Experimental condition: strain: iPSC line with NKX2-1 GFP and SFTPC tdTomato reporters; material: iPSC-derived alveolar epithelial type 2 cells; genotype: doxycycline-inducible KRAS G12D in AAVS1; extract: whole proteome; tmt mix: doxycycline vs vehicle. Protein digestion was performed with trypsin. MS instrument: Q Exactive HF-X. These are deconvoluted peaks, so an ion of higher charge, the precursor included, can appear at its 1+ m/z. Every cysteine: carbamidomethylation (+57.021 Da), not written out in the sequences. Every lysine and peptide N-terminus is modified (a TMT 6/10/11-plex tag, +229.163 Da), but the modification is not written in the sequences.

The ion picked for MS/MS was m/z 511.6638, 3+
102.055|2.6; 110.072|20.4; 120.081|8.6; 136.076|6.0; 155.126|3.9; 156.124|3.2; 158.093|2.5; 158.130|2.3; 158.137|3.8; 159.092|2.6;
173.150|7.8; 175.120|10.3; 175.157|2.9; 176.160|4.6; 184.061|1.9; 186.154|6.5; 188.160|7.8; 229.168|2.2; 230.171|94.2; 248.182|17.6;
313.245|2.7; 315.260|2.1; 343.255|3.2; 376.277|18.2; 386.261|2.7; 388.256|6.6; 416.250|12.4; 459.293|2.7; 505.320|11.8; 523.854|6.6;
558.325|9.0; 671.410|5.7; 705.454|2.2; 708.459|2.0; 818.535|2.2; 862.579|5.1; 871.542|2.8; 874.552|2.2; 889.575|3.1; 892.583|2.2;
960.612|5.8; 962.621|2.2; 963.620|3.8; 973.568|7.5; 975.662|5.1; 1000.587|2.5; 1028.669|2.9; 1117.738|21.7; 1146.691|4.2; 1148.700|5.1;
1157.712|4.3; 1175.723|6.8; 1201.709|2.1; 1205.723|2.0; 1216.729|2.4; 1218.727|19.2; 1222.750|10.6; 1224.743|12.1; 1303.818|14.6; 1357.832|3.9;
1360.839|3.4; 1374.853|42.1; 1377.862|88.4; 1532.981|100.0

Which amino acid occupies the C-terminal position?
Lysine, symbol K.

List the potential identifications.
WAALKEK - 99%

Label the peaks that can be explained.
imm E 102.06, imm W 159.09, intact tag 230.17, y1 376.28, a1 388.26, b1 416.25, a2 459.29, y2 505.32, y5++ 523.85, b3 558.33, b4 671.41, y3 862.58, y4 975.66, b5 1028.67, y6 1117.74, b6 1157.71, precursor 1532.98

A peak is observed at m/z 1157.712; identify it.
Peak at m/z 1157.712, assigned b6: the first 6 residues (WAALKE), charge 1+.